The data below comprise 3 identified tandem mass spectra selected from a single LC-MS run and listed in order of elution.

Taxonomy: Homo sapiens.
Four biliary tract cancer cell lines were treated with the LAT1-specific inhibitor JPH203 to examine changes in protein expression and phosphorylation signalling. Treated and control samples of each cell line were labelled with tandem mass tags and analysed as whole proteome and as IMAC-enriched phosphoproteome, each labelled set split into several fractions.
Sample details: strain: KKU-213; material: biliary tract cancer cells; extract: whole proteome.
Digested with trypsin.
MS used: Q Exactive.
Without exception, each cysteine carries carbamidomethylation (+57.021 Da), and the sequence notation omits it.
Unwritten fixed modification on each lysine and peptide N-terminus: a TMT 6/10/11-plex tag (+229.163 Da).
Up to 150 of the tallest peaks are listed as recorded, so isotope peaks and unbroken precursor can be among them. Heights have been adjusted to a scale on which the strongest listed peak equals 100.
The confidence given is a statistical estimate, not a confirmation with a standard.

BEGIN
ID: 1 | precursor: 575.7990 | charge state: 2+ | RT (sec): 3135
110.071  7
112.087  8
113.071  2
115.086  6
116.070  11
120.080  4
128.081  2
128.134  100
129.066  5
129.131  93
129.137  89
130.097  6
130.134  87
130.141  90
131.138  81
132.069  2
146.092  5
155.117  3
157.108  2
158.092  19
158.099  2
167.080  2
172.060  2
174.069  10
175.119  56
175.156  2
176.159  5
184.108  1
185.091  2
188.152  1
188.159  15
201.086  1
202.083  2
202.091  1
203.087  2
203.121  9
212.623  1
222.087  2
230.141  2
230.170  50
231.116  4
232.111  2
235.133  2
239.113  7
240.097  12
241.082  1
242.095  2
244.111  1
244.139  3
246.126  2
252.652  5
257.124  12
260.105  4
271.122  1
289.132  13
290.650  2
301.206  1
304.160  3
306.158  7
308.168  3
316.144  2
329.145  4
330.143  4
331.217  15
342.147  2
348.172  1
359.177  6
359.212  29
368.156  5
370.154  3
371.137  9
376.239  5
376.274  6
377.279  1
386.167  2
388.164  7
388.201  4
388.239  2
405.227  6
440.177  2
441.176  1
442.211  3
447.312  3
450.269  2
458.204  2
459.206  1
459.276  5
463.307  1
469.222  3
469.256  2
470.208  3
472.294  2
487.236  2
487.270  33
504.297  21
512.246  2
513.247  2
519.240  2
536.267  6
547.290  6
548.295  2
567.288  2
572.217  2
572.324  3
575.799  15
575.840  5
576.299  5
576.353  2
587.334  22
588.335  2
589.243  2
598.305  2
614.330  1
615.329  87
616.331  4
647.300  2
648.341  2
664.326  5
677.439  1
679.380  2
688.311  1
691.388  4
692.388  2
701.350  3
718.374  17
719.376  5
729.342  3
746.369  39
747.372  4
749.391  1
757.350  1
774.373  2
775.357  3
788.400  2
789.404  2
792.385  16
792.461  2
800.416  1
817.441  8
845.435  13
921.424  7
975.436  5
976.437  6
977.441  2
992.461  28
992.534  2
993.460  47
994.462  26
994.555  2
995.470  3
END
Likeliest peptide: EQQMVMR
P(correct): 99%
Alternative assignments: none in contention
Labelled peaks:
112.087  R-NH3 immonium
128.134  reporter ion
129.131  reporter ion
129.137  reporter ion
130.134  reporter ion
130.141  reporter ion
131.138  reporter ion
157.108  y1-H2O
158.092  y1-NH3
175.119  y1
203.121  int. MV-CO
230.170  tag ion
231.116  int. MV
232.111  int. QM-CO
257.124  int. QQ
260.105  int. QM
289.132  y2-NH3
306.158  y2
331.217  a1
359.177  int. QMV
359.212  b1
388.164  int. QQM
388.201  y3-NH3
405.227  y3
459.276  a2
469.256  b2-H2O
487.270  b2
519.240  y4-NH3
536.267  y4
567.288  prec-NH3^2
575.799  prec^2
576.299  prec^2 13C
587.334  a3
588.335  a3 13C
598.305  b3-NH3
615.329  b3
616.331  b3 13C
647.300  y5-NH3
664.326  y5
718.374  a4
719.376  a4 13C
729.342  b4-NH3
746.369  b4
747.372  b4 13C
775.357  y6-NH3
792.385  y6
817.441  a5
845.435  b5

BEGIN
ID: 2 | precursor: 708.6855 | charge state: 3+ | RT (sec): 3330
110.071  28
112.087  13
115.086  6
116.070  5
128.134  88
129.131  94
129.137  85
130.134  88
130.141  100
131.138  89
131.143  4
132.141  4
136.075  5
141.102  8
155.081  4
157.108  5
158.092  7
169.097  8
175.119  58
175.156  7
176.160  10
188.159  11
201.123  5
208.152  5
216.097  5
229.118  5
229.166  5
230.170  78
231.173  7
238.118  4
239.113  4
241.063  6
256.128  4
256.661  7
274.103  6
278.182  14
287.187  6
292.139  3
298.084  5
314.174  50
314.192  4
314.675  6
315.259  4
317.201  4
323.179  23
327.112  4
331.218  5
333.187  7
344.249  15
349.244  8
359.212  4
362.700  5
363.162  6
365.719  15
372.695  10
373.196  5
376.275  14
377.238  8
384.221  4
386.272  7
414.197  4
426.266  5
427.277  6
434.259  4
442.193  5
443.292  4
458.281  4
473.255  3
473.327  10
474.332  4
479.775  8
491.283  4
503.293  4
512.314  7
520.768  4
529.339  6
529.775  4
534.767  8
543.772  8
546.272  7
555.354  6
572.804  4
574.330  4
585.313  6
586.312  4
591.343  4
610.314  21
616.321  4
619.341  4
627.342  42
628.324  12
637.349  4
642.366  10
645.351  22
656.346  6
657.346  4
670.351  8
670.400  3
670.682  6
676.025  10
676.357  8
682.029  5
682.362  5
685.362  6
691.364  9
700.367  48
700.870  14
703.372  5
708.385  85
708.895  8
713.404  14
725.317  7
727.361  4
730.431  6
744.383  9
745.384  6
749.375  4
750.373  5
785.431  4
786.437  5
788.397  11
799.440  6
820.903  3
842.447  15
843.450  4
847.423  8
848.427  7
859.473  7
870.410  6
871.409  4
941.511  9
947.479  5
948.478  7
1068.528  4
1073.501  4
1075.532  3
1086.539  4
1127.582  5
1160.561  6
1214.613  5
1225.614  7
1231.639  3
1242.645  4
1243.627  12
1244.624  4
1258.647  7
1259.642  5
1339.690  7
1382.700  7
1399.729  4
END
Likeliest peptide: RGS(+79.97)DPASGEVEASQLRR
P(correct): 99%
Alternative assignments: none in contention
Labelled peaks:
112.087  R-NH3 immonium
128.134  reporter ion
129.131  reporter ion
129.137  reporter ion
130.134  reporter ion
130.141  reporter ion
131.138  reporter ion
131.143  reporter ion
132.141  reporter ion 13C
157.108  y1-H2O
158.092  y1-NH3
175.119  y1
216.097  int. ASG
230.170  tag ion
231.173  tag ion 13C
238.118  int. PAS-H2O
256.128  int. PAS
256.661  b3-H3PO4^2
274.103  int. SGE
314.174  b4-H3PO4^2
314.192  y2-NH3
314.675  b4-H3PO4^2 13C
331.218  y2
362.700  b5-H3PO4^2
363.162  b4^2
365.719  y6^2
386.272  b1
426.266  b2-NH3
427.277  y3-NH3
442.193  int. PASGE
443.292  b2
479.775  y8^2
512.314  b3-H3PO4
534.767  b9-H3PO4^2
572.804  y10^2
616.321  y11^2
627.342  b4-H3PO4
642.366  y5-NH3
676.025  prec-H3PO4^3
676.357  prec-H3PO4^3 13C
691.364  y13-H2O^2
700.367  y13^2
700.870  y13^2 13C
713.404  y6-NH3
725.317  b4
730.431  y6
749.375  y14-NH3^2
820.903  y16-H3PO4^2
842.447  y7-NH3
843.450  y7-NH3 13C
859.473  y7
941.511  y8-NH3
1068.528  b9-H3PO4
1127.582  y10-NH3
1214.613  y11-NH3
1231.639  y11
1382.700  y13-NH3
1399.729  y13

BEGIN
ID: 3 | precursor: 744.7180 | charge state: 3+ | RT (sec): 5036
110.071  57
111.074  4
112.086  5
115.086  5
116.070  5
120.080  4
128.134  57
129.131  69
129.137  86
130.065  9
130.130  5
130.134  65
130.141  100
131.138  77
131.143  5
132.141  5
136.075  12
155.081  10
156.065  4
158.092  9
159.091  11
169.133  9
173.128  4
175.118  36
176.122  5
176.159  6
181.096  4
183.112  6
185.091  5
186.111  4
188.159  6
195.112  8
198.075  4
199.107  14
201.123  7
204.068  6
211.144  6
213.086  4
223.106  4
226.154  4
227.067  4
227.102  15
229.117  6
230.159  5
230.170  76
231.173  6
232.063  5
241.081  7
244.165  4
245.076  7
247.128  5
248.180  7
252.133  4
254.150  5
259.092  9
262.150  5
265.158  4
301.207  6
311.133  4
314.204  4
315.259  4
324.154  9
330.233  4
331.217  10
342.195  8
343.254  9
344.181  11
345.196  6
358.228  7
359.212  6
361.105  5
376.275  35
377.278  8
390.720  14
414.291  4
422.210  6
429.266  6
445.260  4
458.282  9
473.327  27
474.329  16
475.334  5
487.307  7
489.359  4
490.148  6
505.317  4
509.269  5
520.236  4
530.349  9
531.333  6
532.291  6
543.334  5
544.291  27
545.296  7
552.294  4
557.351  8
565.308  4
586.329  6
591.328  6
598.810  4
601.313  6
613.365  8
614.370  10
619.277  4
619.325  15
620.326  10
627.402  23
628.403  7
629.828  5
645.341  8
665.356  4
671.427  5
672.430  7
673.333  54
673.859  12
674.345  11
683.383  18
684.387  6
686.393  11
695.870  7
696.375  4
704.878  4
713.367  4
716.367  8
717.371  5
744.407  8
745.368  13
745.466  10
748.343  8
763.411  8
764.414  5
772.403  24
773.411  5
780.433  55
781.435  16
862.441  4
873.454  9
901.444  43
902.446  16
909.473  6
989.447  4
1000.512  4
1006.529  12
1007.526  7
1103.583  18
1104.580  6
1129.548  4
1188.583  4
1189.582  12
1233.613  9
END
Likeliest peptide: GAADEVEVEPPEPPGPVASR
P(correct): 99%
Alternative assignments: none in contention
Labelled peaks:
112.086  R-NH3 immonium
128.134  reporter ion
129.131  reporter ion
129.137  reporter ion
130.130  reporter ion
130.134  reporter ion
130.141  reporter ion
131.138  reporter ion
131.143  reporter ion
132.141  reporter ion 13C
158.092  y1-NH3
175.118  y1
176.122  y1 13C
230.170  tag ion
231.173  tag ion 13C
252.133  int. PPG
254.150  int. GPV
262.150  y2
265.158  y5^2
324.154  int. EPP
330.233  a2
342.195  y7^2
358.228  b2
390.720  y8^2
429.266  b3
509.269  int. PGPVAS
544.291  b4
545.296  b4 13C
552.294  y11^2
586.329  y6
645.341  a5
673.333  b5
683.383  y7
684.387  y7 13C
744.407  a6
763.411  y8-NH3
764.414  y8-NH3 13C
772.403  b6
773.411  b6 13C
780.433  y8
781.435  y8 13C
873.454  a7
901.444  b7
902.446  b7 13C
909.473  y9
1000.512  b8
1006.529  y10
1007.526  y10 13C
1103.583  y11
1104.580  y11 13C
1129.548  b9